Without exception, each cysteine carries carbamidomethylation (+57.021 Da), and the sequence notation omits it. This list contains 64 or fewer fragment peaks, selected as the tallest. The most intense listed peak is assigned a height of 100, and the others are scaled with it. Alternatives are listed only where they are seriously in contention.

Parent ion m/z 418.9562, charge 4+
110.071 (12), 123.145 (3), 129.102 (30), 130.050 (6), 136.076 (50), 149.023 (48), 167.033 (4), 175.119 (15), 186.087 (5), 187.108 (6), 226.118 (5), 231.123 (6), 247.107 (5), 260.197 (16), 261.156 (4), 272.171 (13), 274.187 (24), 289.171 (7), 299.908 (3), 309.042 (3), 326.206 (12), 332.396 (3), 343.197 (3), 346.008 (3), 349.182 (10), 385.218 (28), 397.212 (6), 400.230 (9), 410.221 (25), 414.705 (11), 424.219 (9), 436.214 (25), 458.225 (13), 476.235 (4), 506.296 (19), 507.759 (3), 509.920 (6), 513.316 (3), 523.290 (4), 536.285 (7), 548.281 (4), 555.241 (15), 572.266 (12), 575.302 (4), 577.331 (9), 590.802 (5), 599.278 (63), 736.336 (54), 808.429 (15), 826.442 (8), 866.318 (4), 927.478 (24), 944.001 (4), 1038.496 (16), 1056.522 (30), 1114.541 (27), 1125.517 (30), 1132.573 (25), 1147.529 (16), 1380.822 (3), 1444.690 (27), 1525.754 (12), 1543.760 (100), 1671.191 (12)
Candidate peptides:
1. [+42.0106]-SVRYSSSKHYSSSR - 99%
Mods: acetylation on the N-terminus
Elemental formula: C70H109N23O25
Precursor mass error: -0.5 ppm
Share of listed intensity explained: 49%
Cleavages seen: 11 of 13
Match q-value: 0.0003
Protein: Keratin, type I cytoskeletal 10 (KRT10, P13645)
Protein's organism: Homo sapiens
Precursor neutral mass: 1671.796 Da
Residues whose order the peaks leave open: S7-K8
Peak labels: imm(H) = 110.071, b1 = 130.050, imm(Y) = 136.076, y1 = 175.119, y3 = 349.182, b3 = 385.218, y4 = 436.214, y8^2+ = 476.235, b4 = 548.281, y5 = 599.278, y6 = 736.336, y9 = 1038.496, b9-18 = 1056.522, y10 = 1125.517, y12 = 1444.690, y13-18 = 1525.754, y13 = 1543.760

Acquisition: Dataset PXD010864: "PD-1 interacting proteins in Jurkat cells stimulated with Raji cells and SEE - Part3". The material is from Homo sapiens. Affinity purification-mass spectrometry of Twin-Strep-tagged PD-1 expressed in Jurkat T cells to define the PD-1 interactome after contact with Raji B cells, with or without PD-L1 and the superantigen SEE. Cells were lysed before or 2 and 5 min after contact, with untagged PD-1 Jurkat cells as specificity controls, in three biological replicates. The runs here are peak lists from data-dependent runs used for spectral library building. Recorded for this sample: strain: Jurkat T cells with Raji B cells; material: cell lysate; extract: Strep-Tactin affinity purification of PD-1 complexes. The digest was prepared with trypsin. The instrument was Orbitrap Fusion Lumos. Where isotope peaks gave a fragment's charge, it was converted to its singly charged m/z.